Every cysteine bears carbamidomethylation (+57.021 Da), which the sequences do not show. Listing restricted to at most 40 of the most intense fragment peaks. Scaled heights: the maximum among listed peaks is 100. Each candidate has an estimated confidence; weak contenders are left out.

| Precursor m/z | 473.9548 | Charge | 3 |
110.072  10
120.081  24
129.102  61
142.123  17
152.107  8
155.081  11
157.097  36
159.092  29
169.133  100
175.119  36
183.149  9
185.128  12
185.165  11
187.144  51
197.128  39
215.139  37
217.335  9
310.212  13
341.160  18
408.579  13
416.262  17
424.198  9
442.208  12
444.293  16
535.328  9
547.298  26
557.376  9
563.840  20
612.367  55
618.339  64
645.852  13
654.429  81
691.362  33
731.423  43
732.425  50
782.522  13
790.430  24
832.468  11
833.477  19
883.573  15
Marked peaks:
- imm. W, 159.092
- a(2), 169.133
- y(1), 175.119
- b(2), 197.128
- internal PIV, 310.212
- internal PGW, 341.160
- y(11)(3+), 408.579
- internal PGWT, 442.208
- y(4), 444.293
- y(9)(2+), 535.328
- y(5), 557.376
- y(10)(2+), 563.840
- y(11)(2+), 612.367
- y(6), 654.429
- y(7), 782.522
- y(8), 883.573
Proposed sequence: PVPGWTKPIVIGR
How sure: 0.99
Molecular formula: C68H110N18O15
Calculated mass: 1418.8398 Da
Share of listed intensity explained: 44%
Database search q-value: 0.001
Protein match: isocitrate dehydrogenase (NADP(+)) (A0A0F7SID6)
Species: Phaffia rhodozyma
Observed mass: 1418.843 Da
Residues the ladder does not order: P1-V2, V10-G12

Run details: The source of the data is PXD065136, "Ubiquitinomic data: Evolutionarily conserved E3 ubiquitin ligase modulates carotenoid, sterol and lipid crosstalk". Taxonomy: Phaffia rhodozyma. Sample details: strain: CBS 6938; genotype: wild type; material: cells; time: 12 h culture; extract: K-ε-GG ubiquitin remnant peptide enrichment. Proteins were cut into peptides with trypsin. Acquisition: HCD on Q Exactive HF-X.